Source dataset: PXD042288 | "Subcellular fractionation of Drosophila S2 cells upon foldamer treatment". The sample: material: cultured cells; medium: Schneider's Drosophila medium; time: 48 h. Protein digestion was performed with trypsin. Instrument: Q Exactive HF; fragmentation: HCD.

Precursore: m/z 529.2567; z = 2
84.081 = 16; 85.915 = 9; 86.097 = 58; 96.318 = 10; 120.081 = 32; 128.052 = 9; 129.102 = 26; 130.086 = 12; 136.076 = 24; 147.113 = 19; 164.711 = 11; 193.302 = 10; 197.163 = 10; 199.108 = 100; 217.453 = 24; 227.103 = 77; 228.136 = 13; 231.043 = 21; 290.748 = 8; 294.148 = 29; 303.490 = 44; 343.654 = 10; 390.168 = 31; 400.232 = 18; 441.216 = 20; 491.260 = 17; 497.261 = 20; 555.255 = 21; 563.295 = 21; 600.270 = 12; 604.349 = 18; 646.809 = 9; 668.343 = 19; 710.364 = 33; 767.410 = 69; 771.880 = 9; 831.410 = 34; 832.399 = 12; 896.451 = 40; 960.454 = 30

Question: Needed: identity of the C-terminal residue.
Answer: The residue is lysine (K).

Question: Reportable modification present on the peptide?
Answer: Yes. Mods: oxidation on M7.

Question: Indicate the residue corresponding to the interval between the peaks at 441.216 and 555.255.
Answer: A residue mass of 114.043, that of asparagine (N), matches the observed gap of 114.039.

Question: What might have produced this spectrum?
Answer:
1. PEYLNFM[Oxidation]K - 99%

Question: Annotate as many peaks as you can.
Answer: imm K-NH3 = 84.08, imm L/I = 86.10, imm F = 120.08, y1-H2O+ = 129.10, y1-NH3+ = 130.09, imm Y = 136.08, y1+ = 147.11, a2+ = 199.11, b2+ = 227.10, internal LN = 228.14, y2+ = 294.15, b3+ = 390.17, y3+ = 441.22, y4-CH4SO+ = 491.26, y4+ = 555.26, b5-NH3+ = 600.27, y5-CH4SO+ = 604.35, y5+ = 668.34, y6-CH4SO+ = 767.41, y6+ = 831.41, y7-CH4SO+ = 896.45, y7+ = 960.45